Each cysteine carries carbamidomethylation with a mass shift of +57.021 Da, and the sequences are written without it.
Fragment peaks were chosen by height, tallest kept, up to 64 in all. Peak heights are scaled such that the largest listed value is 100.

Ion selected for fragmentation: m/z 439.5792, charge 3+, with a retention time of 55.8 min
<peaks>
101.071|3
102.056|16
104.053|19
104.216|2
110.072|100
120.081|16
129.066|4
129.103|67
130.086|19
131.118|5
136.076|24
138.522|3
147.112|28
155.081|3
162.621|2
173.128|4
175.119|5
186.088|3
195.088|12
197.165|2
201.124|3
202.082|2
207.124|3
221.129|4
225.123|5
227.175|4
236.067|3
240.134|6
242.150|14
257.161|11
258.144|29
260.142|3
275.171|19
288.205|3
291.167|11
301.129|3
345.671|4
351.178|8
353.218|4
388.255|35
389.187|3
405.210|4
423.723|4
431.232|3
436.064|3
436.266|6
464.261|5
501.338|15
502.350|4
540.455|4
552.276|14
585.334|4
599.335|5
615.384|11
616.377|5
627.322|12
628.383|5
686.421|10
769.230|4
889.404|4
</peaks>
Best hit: MKELEANLLQK
Confidence: firm
Other possibilities: none
PTMs: none; Formula: C57H101N15O18S; Theoretical neutral mass: 1315.7170 Da; Intensity explained: 45%; Bond coverage: 8 of 10; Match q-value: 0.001; From protein: Male fertility factor kl3 (kl-3, A8Y5B7); Precursor neutral mass: 1315.716 Da; Order not fixed by the main ion series: M1-K2, L4-E5
Annotated peaks: 147.112 y1, 275.171 y2, 388.255 y3, 501.338 y4, 615.384 y5, 686.421 y6, 260.142 b2, 389.187 b3, 129.103 y1-18, 130.086 y1-17, 257.161 y2-18, 258.144 y2-17, 101.071 immonium Q, 102.056 immonium E, 104.053 immonium M
Likely also present: HGVGIYHFNSGK, 3+, precursor 439.22. Ions: 195.088 b2, 291.167 y3, 351.178 b4, 405.210 y4, 464.261 b5, 552.276 y5, 627.322 b6

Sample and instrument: Sample from Drosophila melanogaster. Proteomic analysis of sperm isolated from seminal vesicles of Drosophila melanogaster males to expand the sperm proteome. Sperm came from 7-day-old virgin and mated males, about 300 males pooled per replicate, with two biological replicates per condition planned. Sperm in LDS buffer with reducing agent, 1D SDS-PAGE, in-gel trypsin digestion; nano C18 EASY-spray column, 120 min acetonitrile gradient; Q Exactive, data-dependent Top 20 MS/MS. Digest: trypsin. Instrument: Q Exactive.